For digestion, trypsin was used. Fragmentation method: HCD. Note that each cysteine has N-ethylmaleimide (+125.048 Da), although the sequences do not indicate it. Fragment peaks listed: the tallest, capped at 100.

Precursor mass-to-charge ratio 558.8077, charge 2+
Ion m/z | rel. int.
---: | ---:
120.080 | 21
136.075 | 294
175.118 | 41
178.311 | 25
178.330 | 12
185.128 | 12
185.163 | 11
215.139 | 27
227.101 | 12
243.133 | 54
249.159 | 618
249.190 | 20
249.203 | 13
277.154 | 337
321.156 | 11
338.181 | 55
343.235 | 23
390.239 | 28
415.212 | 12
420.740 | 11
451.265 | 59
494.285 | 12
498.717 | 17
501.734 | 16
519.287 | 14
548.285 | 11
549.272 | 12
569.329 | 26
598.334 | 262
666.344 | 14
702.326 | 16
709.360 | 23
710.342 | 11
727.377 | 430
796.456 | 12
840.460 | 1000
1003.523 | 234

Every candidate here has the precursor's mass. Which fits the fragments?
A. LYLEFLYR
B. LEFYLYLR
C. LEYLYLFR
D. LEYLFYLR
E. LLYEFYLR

It's A: LYLEFLYR.

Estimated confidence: almost certain, 99%
Explained peaks: y1 (175.118); y2 (338.181); y3 (451.265); y4 (598.334); y5 (727.377); y6 (840.460); y7 (1003.523); b2 (277.154); b3 (390.239); b4 (519.287); b5 (666.344); y2-NH3 (321.156); y5-H2O (709.360); y5-NH3 (710.342); a2 (249.159); internal LE-CO (215.139); internal LE (243.133); imm(F) (120.080); imm(Y) (136.075)